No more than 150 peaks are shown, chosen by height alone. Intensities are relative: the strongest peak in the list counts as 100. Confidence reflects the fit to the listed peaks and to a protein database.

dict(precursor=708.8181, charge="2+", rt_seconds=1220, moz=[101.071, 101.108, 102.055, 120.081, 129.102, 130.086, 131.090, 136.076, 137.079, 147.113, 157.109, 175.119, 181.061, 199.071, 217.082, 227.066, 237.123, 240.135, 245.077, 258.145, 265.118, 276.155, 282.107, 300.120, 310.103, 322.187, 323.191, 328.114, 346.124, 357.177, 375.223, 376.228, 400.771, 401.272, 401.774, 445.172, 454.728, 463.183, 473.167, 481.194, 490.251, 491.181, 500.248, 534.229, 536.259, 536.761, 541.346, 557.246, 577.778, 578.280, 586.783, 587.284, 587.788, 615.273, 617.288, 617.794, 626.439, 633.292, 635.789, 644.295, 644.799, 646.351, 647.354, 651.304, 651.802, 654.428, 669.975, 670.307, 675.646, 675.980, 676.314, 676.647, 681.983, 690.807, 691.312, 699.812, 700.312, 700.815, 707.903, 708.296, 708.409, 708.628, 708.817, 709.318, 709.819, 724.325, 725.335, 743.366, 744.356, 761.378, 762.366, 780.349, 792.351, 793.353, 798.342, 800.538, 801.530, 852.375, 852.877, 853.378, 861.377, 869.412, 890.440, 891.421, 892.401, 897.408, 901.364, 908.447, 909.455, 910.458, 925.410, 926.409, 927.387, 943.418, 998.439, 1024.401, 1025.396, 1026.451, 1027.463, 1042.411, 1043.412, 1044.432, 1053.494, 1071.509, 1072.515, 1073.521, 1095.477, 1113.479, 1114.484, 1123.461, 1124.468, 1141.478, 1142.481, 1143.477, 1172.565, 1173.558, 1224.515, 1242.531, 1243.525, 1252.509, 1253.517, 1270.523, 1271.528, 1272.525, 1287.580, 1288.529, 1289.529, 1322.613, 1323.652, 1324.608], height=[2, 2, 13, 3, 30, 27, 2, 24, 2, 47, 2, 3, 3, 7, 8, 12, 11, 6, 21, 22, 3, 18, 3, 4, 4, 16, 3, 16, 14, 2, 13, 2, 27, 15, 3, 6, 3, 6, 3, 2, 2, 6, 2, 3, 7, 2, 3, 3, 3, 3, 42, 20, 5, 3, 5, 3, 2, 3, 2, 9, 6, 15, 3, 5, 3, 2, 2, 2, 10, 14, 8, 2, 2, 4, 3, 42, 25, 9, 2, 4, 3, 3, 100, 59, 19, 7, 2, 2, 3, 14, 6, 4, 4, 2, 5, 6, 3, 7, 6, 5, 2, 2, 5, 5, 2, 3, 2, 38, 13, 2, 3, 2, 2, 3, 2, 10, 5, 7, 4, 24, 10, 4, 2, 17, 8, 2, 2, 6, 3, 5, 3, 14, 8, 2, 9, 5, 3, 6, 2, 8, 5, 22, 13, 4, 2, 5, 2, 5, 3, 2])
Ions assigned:
ion	m/z
y1 +K	147.113
y2 +E	276.155
y3 +V	375.223
y4 +D	490.251
y5 +R	646.351
y6 +D	761.378
y7 +F	908.447
y7++	454.728
y8 +Y	1071.509
y8++	536.259
y9 +T	1172.565
y9++	586.783
y10 +D	1287.580
y10++	644.295
b2 +ED	245.077
b3 +T	346.124
b7	927.387
b8 +D	1042.411
b9 +V	1141.478
b10 +E	1270.523
y1-H2O	129.102
y1-NH3	130.086
y2-H2O	258.145
y6-H2O	743.366
y6-NH3	744.356
y7-H2O	890.440
y7-NH3	891.421
y8-H2O	1053.494
y9-H2O++	577.778
b2-H2O	227.066
b3-H2O	328.114
b4-H2O	491.181
b8-H2O	1024.401
b9-H2O	1123.461
b10-H2O	1252.509
a1	102.055
a2	217.082
a9	1113.479
a10	1242.531
p-H2O++	699.812
p++	708.817
TY-CO internal	237.123
TY internal	265.118
RDVE internal	500.248
FDRD internal	534.229
imm. K	101.108
imm. F	120.081
imm. Y	136.076
y1-NH3 iso1	131.090
imm. Y iso1	137.079
y3 iso1	376.228
y8++ iso1	536.761
y9-H2O++ iso1	578.280
y9++ iso1	587.284
y9++ iso2	587.788
y10++ iso1	644.799
y5 iso1	647.354
p-H2O++ iso1	700.312
p-H2O++ iso2	700.815
p++ iso1	709.318
p++ iso2	709.819
y7 iso1	909.455
y7 iso2	910.458
b8-H2O iso1	1025.396
b8 iso1	1043.412
y8 iso1	1072.515
y8 iso2	1073.521
a9 iso1	1114.484
b9-H2O iso1	1124.468
b9 iso1	1142.481
b9 iso2	1143.477
a10 iso1	1243.525
b10-H2O iso1	1253.517
b10 iso1	1271.528
b10 iso2	1272.525
Hits:
- EDTYFDRDVEK 99%
PTMs: none; Formula: C61H89N15O24; Monoisotopic mass: 1415.6205 Da; Species: Homo sapiens; Measured neutral mass: 1415.622 Da; Stretches of unproven order: none

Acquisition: organism=Homo sapiens. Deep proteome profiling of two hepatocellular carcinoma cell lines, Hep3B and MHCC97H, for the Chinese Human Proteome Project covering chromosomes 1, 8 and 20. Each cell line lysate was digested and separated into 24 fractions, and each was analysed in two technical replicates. Fragmentation type: HCD.